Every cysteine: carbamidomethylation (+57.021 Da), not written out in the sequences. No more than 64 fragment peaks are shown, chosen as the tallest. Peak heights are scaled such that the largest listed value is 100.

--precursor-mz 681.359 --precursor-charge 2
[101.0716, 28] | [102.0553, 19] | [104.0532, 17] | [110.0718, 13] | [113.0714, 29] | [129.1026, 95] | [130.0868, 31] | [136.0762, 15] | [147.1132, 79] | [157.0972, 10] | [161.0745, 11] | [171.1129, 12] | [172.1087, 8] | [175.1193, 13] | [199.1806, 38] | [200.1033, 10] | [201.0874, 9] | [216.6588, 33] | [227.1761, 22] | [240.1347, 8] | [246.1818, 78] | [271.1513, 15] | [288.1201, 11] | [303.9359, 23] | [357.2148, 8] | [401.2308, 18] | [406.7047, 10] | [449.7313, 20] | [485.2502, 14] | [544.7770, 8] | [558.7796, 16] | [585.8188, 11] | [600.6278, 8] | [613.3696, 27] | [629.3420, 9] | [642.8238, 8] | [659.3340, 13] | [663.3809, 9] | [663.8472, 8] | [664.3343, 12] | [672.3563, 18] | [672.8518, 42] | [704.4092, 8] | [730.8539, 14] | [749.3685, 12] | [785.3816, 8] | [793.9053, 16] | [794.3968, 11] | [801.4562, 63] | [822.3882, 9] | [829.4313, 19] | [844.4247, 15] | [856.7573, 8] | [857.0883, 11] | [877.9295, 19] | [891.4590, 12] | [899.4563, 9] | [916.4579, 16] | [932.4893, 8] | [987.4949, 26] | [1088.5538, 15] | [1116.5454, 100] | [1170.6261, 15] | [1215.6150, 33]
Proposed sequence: NRGPAYGLSAEVK
Assignment confidence: very high
Alternatives: nothing close
Modified residues: none
Formula: C59H96N18O19
Explained intensity: 54%
Bonds covered: 7 of 12
Protein: Calponin-1 (Cnn1, Q08091)
Protein positions: 7-19
Observed mass: 1360.703 Da
Identified fragments: 147.1132 (y1), 246.1818 (y2), 271.1513 (b2), 659.3340 (b6), 829.4313 (b8), 916.4579 (b9), 987.4949 (b10), 1116.5454 (b11), 558.7796 (b11^2), 1215.6150 (b12), 129.1026 (y1-H2O), 130.0868 (y1-NH3), 357.2148 (y3-H2O), 629.3420 (y6-NH3), 406.7047 (b8-NH3^2), 449.7313 (b9-H2O^2), 485.2502 (b10-H2O^2), 1088.5538 (a11), 672.3563 (precursor-H2O^2), 672.8518 (precursor-NH3^2), 171.1129 (int GL), 201.0874 (int AE), 288.1201 (int SAE), 102.0553 (E immonium), 136.0762 (Y immonium)

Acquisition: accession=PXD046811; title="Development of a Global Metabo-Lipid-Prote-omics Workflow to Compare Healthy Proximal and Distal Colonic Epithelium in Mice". organism=Mus musculus. The sample: genotype: wild type; health: healthy. The digesting enzyme was trypsin. Peptides were fragmented with HCD and the spectra were recorded on Q Exactive HF-X.